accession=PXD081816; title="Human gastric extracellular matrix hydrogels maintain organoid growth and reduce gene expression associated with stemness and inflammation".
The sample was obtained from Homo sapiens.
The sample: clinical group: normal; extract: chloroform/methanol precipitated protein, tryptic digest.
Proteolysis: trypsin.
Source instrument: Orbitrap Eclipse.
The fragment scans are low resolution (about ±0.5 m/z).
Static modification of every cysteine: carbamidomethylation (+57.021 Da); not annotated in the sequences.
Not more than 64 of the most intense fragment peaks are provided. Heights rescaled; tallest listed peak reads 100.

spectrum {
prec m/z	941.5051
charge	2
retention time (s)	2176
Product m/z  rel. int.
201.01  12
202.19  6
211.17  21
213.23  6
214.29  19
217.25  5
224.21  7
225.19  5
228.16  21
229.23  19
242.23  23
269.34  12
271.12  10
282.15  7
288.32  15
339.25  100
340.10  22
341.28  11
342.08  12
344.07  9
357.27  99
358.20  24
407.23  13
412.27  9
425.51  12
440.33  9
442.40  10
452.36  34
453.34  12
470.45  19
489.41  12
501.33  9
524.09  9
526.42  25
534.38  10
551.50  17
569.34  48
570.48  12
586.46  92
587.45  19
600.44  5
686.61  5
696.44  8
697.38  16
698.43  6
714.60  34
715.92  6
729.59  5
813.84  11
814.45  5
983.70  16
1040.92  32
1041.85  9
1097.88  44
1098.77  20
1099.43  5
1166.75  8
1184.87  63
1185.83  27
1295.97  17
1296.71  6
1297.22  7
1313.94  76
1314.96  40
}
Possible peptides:
- DIKLENLMLDKDGHIK (confidence 0.45)
- DLKLENLMLDKDGHIK (confidence 0.45)
Neutral mass: 1880.996 Da
Peak annotations (best match): {"b3-H2O": 339.25, "b3": 357.27, "b11": 1313.94, "y5": 569.34, "b11 isotope": 1314.96, "b4-H2O": 452.36, "b3 isotope": 358.20, "y2-H2O": 242.23, "b2-H2O": 211.17, "b4": 470.45, "y5-H2O": 551.50, "y6": 697.38, "y5 isotope": 570.48, "a4": 442.40, "b6-NH3": 696.44, "y6 isotope": 698.43, "b11-NH3": 1296.71}